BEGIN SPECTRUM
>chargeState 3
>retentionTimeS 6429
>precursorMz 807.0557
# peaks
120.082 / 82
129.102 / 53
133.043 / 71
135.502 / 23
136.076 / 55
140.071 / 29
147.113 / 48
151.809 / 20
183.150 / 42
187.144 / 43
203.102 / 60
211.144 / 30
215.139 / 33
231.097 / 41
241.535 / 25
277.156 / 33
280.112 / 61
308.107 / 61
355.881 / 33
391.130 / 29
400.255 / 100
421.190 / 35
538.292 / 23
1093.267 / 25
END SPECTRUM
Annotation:
- y1 +K, 147.113
- y4 +PGV, 400.255
- b2 +TE, 231.097
- b3 +C(+57.02), 391.130
- y1-H2O, 129.102
- a2, 203.102
- internal-C(+57.02)FL, 421.190
- Imm-F, 120.082
- Imm-C(cam), 133.043
- Imm-Y, 136.076
Interpretation: TEC(+57.02)FLYPILNHC(+57.02)AASNQPGVK
How sure: 0.60
Next best: another sequence or form 0.40

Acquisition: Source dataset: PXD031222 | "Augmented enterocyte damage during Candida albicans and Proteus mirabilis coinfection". Species in the dataset: Candida albicans and Proteus mirabilis HI4320. Recorded for this sample: strain: HI4320; medium: KBM cell culture medium; treatment: none (unconditioned medium); time: 5 h. Protease: trypsin. Tandem mass spectra were obtained on Q Exactive HF.